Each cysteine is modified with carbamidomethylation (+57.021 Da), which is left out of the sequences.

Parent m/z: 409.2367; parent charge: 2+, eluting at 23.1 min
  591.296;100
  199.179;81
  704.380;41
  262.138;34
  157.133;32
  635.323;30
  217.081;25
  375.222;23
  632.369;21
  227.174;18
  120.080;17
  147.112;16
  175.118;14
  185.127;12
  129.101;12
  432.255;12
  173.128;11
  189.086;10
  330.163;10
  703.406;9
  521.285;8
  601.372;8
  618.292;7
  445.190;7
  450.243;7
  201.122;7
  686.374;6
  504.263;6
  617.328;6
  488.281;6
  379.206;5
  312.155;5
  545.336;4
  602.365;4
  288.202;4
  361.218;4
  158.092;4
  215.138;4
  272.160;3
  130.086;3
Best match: LLSEIDK
Probability correct: 0.95
PTMs: none
Theoretical neutral mass: 816.4593 Da
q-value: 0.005
Precursor neutral mass: 816.459 Da
Order taken from the database: none
Labelled peaks:
591.30  y5
199.18  a2
704.38  y6
262.14  y2
217.08  SE internal
375.22  y3
227.17  b2
147.11  y1
129.10  y1-H2O
173.13  LS-CO internal
189.09  SE-CO internal
330.16  LSE internal
445.19  SEID internal
201.12  LS internal
686.37  y6-H2O
504.26  y4
312.16  LSE-H2O internal
130.09  y1-NH3

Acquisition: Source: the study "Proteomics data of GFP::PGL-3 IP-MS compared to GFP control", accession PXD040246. Material from Caenorhabditis elegans was analysed. The sample: material: embryos; treatment: heat stress (26 °C); extract: GFP-Trap immunoprecipitation. Protease: trypsin. Spectra were acquired by HCD fragmentation; the instrument was Orbitrap Exploris 480.